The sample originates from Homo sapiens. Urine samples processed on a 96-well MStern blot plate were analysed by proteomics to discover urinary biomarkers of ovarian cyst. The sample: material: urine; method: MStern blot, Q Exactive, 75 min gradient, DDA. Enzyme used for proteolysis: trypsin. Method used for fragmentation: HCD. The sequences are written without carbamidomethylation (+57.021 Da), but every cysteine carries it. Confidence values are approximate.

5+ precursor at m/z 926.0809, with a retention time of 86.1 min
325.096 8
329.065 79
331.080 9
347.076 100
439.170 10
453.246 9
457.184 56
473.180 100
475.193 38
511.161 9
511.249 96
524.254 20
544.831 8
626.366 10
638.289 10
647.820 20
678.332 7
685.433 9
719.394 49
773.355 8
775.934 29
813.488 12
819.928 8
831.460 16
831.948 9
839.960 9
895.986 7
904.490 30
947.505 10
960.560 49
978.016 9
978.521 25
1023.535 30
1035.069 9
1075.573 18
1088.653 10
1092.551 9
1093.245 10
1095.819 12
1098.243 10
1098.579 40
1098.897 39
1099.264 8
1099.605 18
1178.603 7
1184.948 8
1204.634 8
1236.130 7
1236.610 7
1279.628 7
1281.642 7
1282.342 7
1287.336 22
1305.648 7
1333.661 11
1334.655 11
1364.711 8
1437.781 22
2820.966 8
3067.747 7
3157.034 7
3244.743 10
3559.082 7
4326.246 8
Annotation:
685.433  y6
813.488  y7 +Q
960.560  y8 +F
1088.653  y9 +K
544.831  y9(2+)
626.366  y10(2+) +Y
1437.781  y12 +GE
719.394  y12(2+)
775.934  y13(2+) +L
839.960  y14(2+) +Q
904.490  y15(2+) +E
978.016  y16(2+) +F
1236.130  y20(2+)
947.505  y23(3+) +IKQ
1098.243  y27(3+)
1287.336  y32(3+)
638.289  b5
1075.573  b9
1204.634  b10 +E
1333.661  b11 +E
1279.628  b21(2+)
831.460  y14-NH3(2+)
895.986  y15-NH3(2+)
453.246  internal PQNL
978.521  y16(2+) iso1
1098.579  y27(3+) iso1
1334.655  b11 iso1
Peptide candidates:
1. VFDEFKPLVEEPQNLIKQNCELFEQLGEYKFQNALLVR at M+1 - 85%
Chemical formula: C212H326N52O62S
Bonds covered: 18 of 37
Protein: Albumin (ALB, P02768)
Protein positions: 397-434
Observed mass: 4625.368 Da (M+1 peak)